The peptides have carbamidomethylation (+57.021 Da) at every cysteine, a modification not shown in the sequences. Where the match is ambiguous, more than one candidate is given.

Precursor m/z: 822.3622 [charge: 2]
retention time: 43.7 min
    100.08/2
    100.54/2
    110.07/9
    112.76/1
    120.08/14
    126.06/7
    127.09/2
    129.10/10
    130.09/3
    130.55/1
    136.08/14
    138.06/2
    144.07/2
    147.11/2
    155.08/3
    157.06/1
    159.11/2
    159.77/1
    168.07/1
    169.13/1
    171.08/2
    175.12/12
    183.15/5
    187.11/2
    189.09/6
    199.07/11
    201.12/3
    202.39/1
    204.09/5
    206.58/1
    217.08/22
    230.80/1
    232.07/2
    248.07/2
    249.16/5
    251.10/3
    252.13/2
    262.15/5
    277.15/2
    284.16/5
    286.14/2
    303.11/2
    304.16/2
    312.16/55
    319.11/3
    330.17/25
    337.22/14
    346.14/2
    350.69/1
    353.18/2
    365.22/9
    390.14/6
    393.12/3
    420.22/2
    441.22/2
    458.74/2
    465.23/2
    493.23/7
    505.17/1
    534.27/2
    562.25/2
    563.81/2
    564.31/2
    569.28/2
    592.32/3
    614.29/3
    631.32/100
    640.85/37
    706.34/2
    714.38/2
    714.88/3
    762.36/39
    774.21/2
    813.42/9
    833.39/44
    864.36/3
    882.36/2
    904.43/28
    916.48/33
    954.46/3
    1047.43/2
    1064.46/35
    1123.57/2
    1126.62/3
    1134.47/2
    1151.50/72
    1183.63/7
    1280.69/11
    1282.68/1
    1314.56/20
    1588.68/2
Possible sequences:
- DTLYSCAAMPNSASR	almost certain, 99%
PTMs: only the fixed ones
Chemical formula: C66H106N20O25S2
Calculated mass: 1642.7079 Da
Error: +1.2 ppm
Matched intensity: 68%
Source protein: Dedicator of cytokinesis protein 11 (DOCK11, Q5JSL3)
Order taken from the database: D1-T2, S12-A13
Fragment ions: 175.12 -> y1, 262.15 -> y2, 420.22 -> y4, 534.27 -> y5, 631.32 -> y6, 762.36 -> y7, 833.39 -> y8, 904.43 -> y9, 1064.46 -> y10, 1151.50 -> y11, 1314.56 -> y12, 217.08 -> b2, 330.17 -> b3, 493.23 -> b4, 882.36 -> b8, 614.29 -> y6-NH3, 1047.43 -> y10-NH3, 1134.47 -> y11-NH3, 199.07 -> b2-H2O, 312.16 -> b3-H2O, 562.25 -> b5-H2O, 864.36 -> b8-H2O, 189.09 -> a2, 465.23 -> a4, 232.07 -> internal-CA, 248.07 -> internal-SC, 249.16 -> internal-LY-CO, 251.10 -> internal-YS, 277.15 -> internal-LY, 303.11 -> internal-CAA, 319.11 -> internal-SCA, 390.14 -> internal-SCAA, 136.08 -> immonium Y

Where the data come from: Sampled organism(s): Homo sapiens. Conditions of this sample: material: kidney tissue; method: LC-MS/MS, Q Exactive HF. For digestion, trypsin was used. Which fragmentation method? HCD.